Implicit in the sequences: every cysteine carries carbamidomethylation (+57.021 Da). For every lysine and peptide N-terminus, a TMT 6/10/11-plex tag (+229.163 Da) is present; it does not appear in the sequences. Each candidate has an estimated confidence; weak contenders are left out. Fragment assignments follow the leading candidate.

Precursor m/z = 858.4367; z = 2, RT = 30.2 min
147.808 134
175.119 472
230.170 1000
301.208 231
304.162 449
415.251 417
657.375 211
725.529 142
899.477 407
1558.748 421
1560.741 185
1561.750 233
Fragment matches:
m/z 175.119: y1 +R
m/z 304.162: y2 +E
m/z 301.208: b1 +A
m/z 415.251: b2 +N
m/z 657.375: b4 +LE
m/z 899.477: b6 +NQ
m/z 230.170: tag ion
First choice: ANLENQIAEAEER
Confidence: 99%
Close rivals: -
PTMs: only the fixed ones
Calculated monoisotopic mass: 1714.8689 Da
Explained intensity: 74%
Bond coverage: 6 of 12
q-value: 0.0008
Source protein: Keratin, type II cytoskeletal 8 (krt8, Q6NWF6)
Organism: Danio rerio
Precursor neutral mass: 1714.859 Da

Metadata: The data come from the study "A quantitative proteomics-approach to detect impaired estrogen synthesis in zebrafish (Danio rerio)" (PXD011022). Source organism: Danio rerio. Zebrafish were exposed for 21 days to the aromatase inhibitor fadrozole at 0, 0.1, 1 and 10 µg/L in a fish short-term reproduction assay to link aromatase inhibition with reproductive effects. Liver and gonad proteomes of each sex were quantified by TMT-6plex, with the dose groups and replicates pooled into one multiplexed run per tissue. Sample details: material: testis; time: 21 days exposure. For digestion, trypsin was used. Data were collected on Q Exactive.